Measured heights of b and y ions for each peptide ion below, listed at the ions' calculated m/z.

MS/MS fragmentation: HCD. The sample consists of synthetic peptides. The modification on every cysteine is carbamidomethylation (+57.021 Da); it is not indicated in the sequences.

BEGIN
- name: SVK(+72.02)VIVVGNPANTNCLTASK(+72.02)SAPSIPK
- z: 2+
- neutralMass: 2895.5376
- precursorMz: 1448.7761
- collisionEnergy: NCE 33
# Ion m/z,Rel. Int.,Annotation
147.1128,3,y1
187.1077,3,b2
244.1656,47,y2
387.2238,100,b3
486.2922,85,b4
541.3344,50,y5
599.3763,37,b5
612.3715,11,y6
698.4447,25,b6
699.4036,11,y7
797.5131,6,b7
854.5346,4,b8
899.5197,7,y8
986.5517,19,y9
1057.5887,12,y10
1158.6365,16,y11
1271.7206,4,y12
END

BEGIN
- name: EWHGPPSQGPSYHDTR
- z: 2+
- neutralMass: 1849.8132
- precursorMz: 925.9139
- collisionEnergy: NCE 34
# Ion m/z,Rel. Int.,Annotation
175.1190,47,y1
276.1666,85,y2
391.1936,8,y3
453.1881,44,b3
510.2096,15,b4
528.2525,9,y4
622.7864,10,y11 2+
671.3127,38,y12 2+
699.8235,14,y13 2+
768.3529,44,y14 2+
875.4006,13,y7
932.4221,30,y8
1147.5127,10,y10
1244.5654,32,y11
1341.6182,71,y12
1398.6396,100,y13
END

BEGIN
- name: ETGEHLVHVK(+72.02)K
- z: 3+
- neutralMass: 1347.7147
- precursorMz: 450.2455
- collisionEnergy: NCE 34
# Ion m/z,Rel. Int.,Annotation
147.1128,26,y1
231.0975,3,b2
292.1818,47,y4 2+
341.7159,7,y5 2+
347.2289,100,y2
398.2580,6,y6 2+
446.2973,57,y3
466.7874,48,y7 2+
531.3087,7,y8 2+
554.2205,2,b5
559.8195,28,y9 2+
583.3562,49,y4
601.8118,4,b10 2+
610.3433,11,y10 2+
667.3046,1,b6
682.4246,38,y5
766.3730,1,b7
795.5087,27,y6
932.5676,4,y7
1002.5003,1,b9
END

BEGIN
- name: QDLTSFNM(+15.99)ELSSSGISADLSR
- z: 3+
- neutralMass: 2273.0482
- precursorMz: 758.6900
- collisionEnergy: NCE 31
# Ion m/z,Rel. Int.,Annotation
175.1190,92,y1
244.0928,56,b2
262.1510,16,y2
357.1768,52,b3
375.2350,57,y3
381.2112,19,y7 2+
409.7220,3,y8 2+
458.2245,23,b4
490.2620,21,y4
540.2700,7,y11 2+
545.2566,10,b5
561.2991,35,y5
648.3311,69,y6
661.3333,11,y13 2+
692.3250,20,b6
734.8510,6,y14 2+
761.4152,13,y7
791.8725,11,y15 2+
806.3679,15,b7
818.4366,43,y8
905.4687,16,y9
959.4465,11,y18 2+
992.5007,55,y10
1079.5327,100,y11
1082.4459,11,b9
1192.6168,11,y12
END

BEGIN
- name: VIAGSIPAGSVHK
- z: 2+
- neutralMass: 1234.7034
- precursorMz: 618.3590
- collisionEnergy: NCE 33
# Ion m/z,Rel. Int.,Annotation
147.1128,2,y1
213.1598,36,b2
284.1717,13,y2
284.1969,5,b3
341.2183,2,b4
348.1954,6,y7 2+
383.2401,4,y3
428.2504,7,b5
470.2722,2,y4
512.2827,1,y11 2+
527.2936,5,y5
568.8248,1,y12 2+
598.3307,3,y6
695.3835,100,y7
808.4676,8,y8
895.4996,8,y9
952.5211,22,y10
1023.5582,63,y11
1136.6422,2,y12
END

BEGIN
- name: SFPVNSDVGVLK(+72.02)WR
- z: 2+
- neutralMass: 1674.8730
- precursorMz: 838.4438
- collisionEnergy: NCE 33
# Ion m/z,Rel. Int.,Annotation
175.1190,23,y1
235.1077,13,b2
332.1605,12,b3
361.1983,15,y2
431.2289,4,b4
561.3143,21,y3
674.3984,33,y4
721.3936,15,y12 2+
773.4669,12,y5
830.4883,77,y6
929.5567,48,y7
1002.4891,4,b10
1044.5836,30,y8
1131.6157,44,y9
1245.6586,100,y10
1344.7271,23,y11
1441.7798,24,y12
END

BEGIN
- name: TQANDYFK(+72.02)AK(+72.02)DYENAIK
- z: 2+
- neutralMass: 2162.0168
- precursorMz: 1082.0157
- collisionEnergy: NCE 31
# Ion m/z,Rel. Int.,Annotation
147.1128,19,y1
230.1135,100,b2
260.1969,12,y2
301.1506,49,b3
331.2340,11,y3
415.1936,15,b4
445.2769,17,y4
530.2205,27,b5
556.2563,1,b9 2+
574.3195,17,y5
662.3432,4,y10 2+
693.2839,7,b6
735.8774,13,y11 2+
737.3828,25,y6
840.3522,15,b7
852.4098,55,y7
967.4625,4,y15 2+
1031.4918,7,y16 2+
1040.4684,4,b8
1052.5259,54,y8
1111.5055,5,b9
1123.5630,57,y9
1323.6791,49,y10
1470.7474,56,y11
1633.8108,17,y12
1718.7544,1,b13
1748.8378,3,y13
1862.8807,2,y14
1903.8345,2,b15
1933.9178,10,y15
END

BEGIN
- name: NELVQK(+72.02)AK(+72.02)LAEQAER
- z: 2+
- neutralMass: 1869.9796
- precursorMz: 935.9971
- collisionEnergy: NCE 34
# Ion m/z,Rel. Int.,Annotation
175.1190,20,y1
244.0928,79,b2
304.1616,6,y2
357.1768,89,b3
375.1987,10,y3
456.2453,15,b4
503.2572,20,y4
584.3038,4,b5
632.2998,23,y5
644.3488,1,y10 2+
703.3369,46,y6
708.3781,2,y11 2+
757.9123,1,y12 2+
784.4199,7,b6
816.4210,46,y7
855.4570,4,b7
1016.5371,57,y8
1055.5731,2,b8
1087.5742,100,y9
1287.6903,66,y10
1415.7489,84,y11
1514.8173,41,y12
1627.9014,6,y13
END

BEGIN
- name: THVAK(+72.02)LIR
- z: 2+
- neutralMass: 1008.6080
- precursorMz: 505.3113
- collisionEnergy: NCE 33
# Ion m/z,Rel. Int.,Annotation
175.1190,10,y1
239.1139,65,b2
288.2030,2,y2
338.1823,16,b3
401.2871,3,y3
409.2194,2,b4
454.7874,23,y7 2+
601.4032,7,y4
609.3355,2,b5
672.4403,60,y5
722.4196,1,b6
771.5087,100,y6
908.5676,1,y7
END